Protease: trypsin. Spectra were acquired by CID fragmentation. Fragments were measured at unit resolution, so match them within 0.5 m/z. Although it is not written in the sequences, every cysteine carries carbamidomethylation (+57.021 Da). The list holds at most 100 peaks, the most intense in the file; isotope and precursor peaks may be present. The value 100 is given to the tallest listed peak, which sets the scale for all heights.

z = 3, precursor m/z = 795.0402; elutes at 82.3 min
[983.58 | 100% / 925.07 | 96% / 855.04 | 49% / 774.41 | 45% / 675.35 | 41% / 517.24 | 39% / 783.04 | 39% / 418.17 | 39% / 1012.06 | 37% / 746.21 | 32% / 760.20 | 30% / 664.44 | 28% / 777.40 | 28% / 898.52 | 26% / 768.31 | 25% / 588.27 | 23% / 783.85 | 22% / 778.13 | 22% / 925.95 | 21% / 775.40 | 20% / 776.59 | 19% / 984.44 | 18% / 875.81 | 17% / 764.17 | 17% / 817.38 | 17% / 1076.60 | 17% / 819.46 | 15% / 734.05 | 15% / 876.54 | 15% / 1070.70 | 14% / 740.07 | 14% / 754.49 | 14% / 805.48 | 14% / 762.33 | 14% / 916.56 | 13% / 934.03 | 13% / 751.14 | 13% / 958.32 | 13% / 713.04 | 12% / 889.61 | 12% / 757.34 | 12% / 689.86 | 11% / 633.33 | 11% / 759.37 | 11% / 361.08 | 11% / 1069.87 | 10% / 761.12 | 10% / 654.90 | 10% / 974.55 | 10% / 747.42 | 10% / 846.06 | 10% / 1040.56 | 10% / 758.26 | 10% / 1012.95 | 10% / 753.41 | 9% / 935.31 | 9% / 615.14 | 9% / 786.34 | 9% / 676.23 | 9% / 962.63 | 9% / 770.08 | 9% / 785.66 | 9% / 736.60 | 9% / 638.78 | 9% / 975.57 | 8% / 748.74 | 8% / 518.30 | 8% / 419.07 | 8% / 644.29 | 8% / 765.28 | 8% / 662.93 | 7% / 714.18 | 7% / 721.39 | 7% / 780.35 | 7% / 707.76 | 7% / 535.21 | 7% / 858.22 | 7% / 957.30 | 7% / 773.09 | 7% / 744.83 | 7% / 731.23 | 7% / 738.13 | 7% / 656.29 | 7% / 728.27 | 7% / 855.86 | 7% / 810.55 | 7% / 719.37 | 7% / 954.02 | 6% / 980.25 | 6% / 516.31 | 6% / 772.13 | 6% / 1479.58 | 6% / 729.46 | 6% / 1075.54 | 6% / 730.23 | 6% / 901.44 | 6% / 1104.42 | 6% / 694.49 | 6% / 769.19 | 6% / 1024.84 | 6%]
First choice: EASDMVLADDNFSTIVSAVGEGR
Est. probability: 0.99
Calculated mass: 2382.1009 Da; Mass error: -0.9 ppm; Matched intensity: 51%; Measured neutral mass: 2382.099 Da
Peak labels: 361.08 y3, 418.17 y4, 517.24 y5, 588.27 y6, 675.35 y7, 774.41 y8, 1075.54 y11, 819.46 y16 2+, 875.81 y17 2+, 633.33 b6, 746.21 b7, 817.38 b8, 654.90 b12 2+, 748.74 b14 2+, 805.48 b15 2+, 855.04 b16 2+, 898.52 b17 2+, 934.03 b18 2+, 983.58 b19 2+, 1012.06 b20 2+, 1076.60 b21 2+, 757.34 y8-NH3, 916.56 y18-H2O 2+, 615.14 b6-H2O, 728.27 b7-H2O, 1479.58 b14-NH3, 846.06 b16-H2O 2+, 889.61 b17-H2O 2+, 925.07 b18-H2O 2+, 974.55 b19-H2O 2+, 419.07 y4 iso1, 518.30 y5 iso1, 676.23 y7 iso1, 775.40 y8 iso1